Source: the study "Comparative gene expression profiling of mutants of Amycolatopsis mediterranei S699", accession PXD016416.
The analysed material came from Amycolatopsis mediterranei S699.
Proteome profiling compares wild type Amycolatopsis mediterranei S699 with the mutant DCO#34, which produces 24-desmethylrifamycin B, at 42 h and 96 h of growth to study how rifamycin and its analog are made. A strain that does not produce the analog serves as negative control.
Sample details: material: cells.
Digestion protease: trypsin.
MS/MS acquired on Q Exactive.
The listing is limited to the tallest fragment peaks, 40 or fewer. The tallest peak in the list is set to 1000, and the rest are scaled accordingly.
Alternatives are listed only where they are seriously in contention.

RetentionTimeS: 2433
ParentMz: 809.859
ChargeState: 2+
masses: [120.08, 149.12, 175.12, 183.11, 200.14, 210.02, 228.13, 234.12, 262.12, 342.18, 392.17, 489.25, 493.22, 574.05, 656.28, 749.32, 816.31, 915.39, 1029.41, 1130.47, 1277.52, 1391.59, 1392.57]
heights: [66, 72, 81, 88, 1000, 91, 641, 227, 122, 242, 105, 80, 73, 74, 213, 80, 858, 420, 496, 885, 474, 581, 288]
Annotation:
175.12,y1
392.17,y3
493.22,y4
656.28,y5
816.31,y6
915.39,y7
1029.41,y8
1130.47,y9
1277.52,y10
1391.59,y11
228.13,b2
342.18,b3
489.25,b4
200.14,a2
234.12,NF-CO internal
262.12,NF internal
120.08,imm F
Possible sequences:
1. NINFTNVC[+57.0215]YTGC[+57.0215]R - very strong
Formula: C67H103N21O22S2 | Share of listed intensity explained: 90% | Cleavages seen: 10 of 12 | From protein: FO synthase (fbiC, A0A9R0P3F5) | Observed mass: 1617.703 Da